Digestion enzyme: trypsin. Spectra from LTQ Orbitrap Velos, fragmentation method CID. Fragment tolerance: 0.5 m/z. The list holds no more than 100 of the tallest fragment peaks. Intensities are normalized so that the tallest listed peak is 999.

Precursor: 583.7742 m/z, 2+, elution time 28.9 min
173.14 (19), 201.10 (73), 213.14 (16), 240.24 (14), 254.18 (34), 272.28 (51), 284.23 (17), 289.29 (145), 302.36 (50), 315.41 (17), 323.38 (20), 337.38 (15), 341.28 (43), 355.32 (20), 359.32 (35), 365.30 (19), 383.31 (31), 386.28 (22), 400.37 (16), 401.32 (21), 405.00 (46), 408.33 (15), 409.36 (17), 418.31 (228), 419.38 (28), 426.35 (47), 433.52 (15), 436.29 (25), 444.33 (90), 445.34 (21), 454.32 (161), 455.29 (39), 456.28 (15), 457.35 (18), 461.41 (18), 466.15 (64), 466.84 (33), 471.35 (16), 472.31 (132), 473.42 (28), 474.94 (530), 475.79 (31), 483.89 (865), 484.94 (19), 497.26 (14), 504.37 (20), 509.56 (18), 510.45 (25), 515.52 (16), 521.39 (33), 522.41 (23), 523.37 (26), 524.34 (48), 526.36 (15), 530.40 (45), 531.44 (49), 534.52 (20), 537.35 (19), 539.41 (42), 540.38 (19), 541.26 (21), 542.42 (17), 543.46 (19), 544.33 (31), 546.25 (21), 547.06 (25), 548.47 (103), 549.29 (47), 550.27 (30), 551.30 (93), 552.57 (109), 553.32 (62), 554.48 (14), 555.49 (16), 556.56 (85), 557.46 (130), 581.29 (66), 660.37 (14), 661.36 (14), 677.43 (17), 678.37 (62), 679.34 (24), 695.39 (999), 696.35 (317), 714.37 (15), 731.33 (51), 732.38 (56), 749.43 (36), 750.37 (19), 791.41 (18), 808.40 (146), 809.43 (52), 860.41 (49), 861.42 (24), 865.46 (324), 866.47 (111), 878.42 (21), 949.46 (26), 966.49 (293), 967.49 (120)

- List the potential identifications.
  AETGINYENR (0.99)

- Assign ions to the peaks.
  {"695.39": "y(5)", "483.89": "y(8)^2", "474.94": "y(8)-H2O^2", "865.46": "y(7)", "696.35": "y(5) M+1", "966.49": "y(8)", "418.31": "y(3)", "454.32": "b(5)-H2O", "808.40": "y(6)", "289.29": "y(2)", "472.31": "b(5)", "967.49": "y(8) M+1", "866.47": "y(7) M+1", "548.47": "y(9)^2", "444.33": "a(5)", "201.10": "b(2)", "581.29": "y(4)", "678.37": "y(5)-NH3", "732.38": "b(7)-NH3", "809.43": "y(6) M+1", "731.33": "b(7)-H2O", "860.41": "b(8)-H2O", "455.29": "b(5)-H2O M+1", "749.43": "b(7)", "359.32": "b(4)", "473.42": "b(5) M+1", "419.38": "y(3) M+1", "949.46": "y(8)-NH3", "679.34": "y(5)-NH3 M+1", "878.42": "b(8)", "750.37": "b(7) M+1"}

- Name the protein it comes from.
  D-amino acid dehydrogenase 2 (dadA2, Q88CB1), residues 124 to 133.

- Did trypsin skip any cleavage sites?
  No, none.

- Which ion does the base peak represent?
  The peak at m/z 695.39 is the ion y(5), which here means the last 5 residues (NYENR), charge 1+.

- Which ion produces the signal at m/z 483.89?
  m/z: 483.89 | Ion: y(8)^2 | Description: the last 8 residues (TGINYENR), charge 2+